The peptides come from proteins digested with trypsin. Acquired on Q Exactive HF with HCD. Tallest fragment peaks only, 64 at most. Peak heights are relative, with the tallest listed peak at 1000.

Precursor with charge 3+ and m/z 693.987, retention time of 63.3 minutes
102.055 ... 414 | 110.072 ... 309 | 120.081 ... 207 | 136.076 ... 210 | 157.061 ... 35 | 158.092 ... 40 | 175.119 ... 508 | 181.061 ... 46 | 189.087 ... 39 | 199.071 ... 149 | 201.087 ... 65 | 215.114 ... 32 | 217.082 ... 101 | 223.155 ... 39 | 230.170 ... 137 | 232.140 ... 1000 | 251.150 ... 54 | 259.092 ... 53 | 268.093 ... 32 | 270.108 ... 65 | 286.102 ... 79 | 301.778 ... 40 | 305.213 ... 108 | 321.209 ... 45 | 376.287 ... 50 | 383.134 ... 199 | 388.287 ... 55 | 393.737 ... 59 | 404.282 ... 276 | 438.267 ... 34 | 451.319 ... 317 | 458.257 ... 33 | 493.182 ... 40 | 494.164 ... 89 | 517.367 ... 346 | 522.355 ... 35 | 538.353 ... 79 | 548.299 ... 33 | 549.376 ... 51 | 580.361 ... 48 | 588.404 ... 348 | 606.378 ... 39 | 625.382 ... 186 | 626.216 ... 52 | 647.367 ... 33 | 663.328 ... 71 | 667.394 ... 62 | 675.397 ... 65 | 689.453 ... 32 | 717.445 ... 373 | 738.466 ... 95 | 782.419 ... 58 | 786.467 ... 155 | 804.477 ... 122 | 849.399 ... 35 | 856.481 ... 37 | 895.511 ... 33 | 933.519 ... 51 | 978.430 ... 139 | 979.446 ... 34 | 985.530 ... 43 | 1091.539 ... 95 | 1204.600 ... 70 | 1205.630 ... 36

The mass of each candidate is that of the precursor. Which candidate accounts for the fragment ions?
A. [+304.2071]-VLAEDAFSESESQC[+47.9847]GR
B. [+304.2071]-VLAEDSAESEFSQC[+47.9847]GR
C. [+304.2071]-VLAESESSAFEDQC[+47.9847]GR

C, which is [+304.2071]-VLAESESSAFEDQC[+47.9847]GR. b and y ions that find a matching peak: 7 for A, 7 for B and 10 for C.

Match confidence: 0.90
Peak identities:
102.055 immonium E
120.081 immonium F
158.092 y(1)-NH3
175.119 y(1)
189.087 int(ES-CO)
199.071 int(ES-H2O)
201.087 int(AE)
215.114 y(2)-NH3
217.082 int(ES)
232.140 y(2)
305.213 intact tag
376.287 a(1)
383.134 y(3)
404.282 b(1)
493.182 y(4)-H2O
494.164 y(4)-NH3
517.367 b(2)
588.404 b(3)
626.216 y(5)
689.453 a(4)
717.445 b(4)
786.467 b(5)-H2O
804.477 b(5)
933.519 b(6)